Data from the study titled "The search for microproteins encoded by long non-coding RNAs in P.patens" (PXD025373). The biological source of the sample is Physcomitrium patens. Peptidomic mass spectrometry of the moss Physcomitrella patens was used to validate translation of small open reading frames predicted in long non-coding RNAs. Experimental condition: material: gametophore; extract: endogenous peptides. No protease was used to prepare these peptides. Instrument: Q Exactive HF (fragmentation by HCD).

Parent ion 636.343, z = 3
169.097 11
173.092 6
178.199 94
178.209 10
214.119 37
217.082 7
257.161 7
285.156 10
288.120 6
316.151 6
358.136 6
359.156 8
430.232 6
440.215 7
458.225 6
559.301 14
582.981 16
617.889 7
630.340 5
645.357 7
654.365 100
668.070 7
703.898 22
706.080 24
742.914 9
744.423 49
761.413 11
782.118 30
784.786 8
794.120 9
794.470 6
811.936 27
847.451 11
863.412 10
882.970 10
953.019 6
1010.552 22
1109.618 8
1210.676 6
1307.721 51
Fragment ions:
mz,ion
173.092,int. AT
214.119,b3
217.082,int. TD
257.161,a4
285.156,b4
288.120,int. ATD
316.151,int. TDV
359.156,int. AATD
430.232,int. ETKA
630.340,parent-H2O^3
645.357,y12-H2O^2
654.365,y12^2
703.898,y13^2
761.413,y14^2
794.470,y7
811.936,y15^2
847.451,y16^2
882.970,y17^2
1010.552,y9
1109.618,y10
1210.676,y11
1307.721,y12
Candidate: AAAATDVPTVSETKASFIK 0.99
Modifications: none
Theoretical neutral mass: 1906.0048 Da
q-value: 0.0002
Protein: Uncharacterized protein (PHYPA_026167, A0A2K1IRZ5)
Precursor neutral mass: 1906.007 Da
Stretches of unproven order: S11-E12, T13-K19